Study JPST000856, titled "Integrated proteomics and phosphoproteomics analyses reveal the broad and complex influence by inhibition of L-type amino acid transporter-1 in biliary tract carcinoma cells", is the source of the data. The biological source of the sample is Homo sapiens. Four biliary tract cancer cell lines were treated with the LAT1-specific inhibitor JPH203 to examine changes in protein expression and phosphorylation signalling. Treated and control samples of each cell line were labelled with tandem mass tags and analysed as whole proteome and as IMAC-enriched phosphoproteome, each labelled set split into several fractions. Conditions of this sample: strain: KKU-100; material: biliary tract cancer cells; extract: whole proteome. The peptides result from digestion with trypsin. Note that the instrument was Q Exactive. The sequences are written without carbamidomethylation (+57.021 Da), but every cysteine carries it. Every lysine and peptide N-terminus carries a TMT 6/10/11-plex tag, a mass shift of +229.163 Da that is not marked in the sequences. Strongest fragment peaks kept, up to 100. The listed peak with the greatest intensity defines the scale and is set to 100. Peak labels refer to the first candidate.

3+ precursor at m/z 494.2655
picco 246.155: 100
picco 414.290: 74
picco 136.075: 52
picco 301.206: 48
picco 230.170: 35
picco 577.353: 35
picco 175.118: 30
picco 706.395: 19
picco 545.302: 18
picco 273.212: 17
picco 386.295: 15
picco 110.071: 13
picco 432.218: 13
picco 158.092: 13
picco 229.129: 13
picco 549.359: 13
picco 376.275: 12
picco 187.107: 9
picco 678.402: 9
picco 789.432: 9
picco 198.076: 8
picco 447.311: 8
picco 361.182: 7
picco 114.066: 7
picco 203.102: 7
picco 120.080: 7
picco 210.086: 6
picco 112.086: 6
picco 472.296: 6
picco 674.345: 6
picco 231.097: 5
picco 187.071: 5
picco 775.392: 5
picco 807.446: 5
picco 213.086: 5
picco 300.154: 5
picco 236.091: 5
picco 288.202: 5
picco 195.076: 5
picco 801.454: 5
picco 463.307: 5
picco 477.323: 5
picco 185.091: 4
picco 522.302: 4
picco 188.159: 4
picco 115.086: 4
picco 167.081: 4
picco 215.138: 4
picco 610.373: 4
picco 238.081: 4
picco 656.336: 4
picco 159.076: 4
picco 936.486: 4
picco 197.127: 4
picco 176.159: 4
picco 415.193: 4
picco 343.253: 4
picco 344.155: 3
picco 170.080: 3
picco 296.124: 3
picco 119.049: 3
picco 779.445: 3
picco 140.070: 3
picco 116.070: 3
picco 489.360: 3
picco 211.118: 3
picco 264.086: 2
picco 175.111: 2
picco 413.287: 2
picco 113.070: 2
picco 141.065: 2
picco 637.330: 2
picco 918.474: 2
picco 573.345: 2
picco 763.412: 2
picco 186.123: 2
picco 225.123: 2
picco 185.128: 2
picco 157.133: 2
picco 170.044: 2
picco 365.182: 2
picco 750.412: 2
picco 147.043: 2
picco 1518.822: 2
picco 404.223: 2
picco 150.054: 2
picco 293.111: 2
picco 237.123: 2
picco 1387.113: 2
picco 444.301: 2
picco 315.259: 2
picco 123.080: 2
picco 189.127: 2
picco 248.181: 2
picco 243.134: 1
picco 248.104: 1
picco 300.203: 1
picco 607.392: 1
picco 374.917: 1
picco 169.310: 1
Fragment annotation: y2 at 246.16, b2 at 414.29, immonium Y at 136.08, b1 at 301.21, whole tag at 230.17, b3 at 577.35, y1 at 175.12, b4 at 706.40, y5 at 545.30, a1 at 273.21, a2 at 386.30, y4 at 432.22, y1-NH3 at 158.09, y2-NH3 at 229.13, a3 at 549.36, a4 at 678.40, b5-H2O at 789.43, y3 at 361.18, internal-ET-CO at 203.10, immonium R-NH3 at 112.09, y6 at 674.35, internal-ET at 231.10, internal-AD at 187.07, y7 at 775.39, b5 at 807.45, internal-ET-H2O at 213.09, internal-LAD at 300.15, internal-EL-CO at 215.14, y6-H2O at 656.34, internal-AD-CO at 159.08, b6 at 936.49, y4-NH3 at 415.19, y3-NH3 at 344.16, a5 at 779.45, b6-H2O at 918.47, internal-EL-H2O at 225.12, internal-LA at 185.13, internal-LA-CO at 157.13, internal-YE at 293.11, internal-EL at 243.13
Best match: ALYETELADAR
Reliability: 99%
Close rivals: none
Modified residues: only the fixed ones; Share of listed intensity explained: 74%; Cleavages seen: 10 of 10; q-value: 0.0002; From protein: Lamin-B1 (LMNB1, P20700); Protein positions: 80-90; Taxon: Homo sapiens; Residues whose order the peaks leave open: none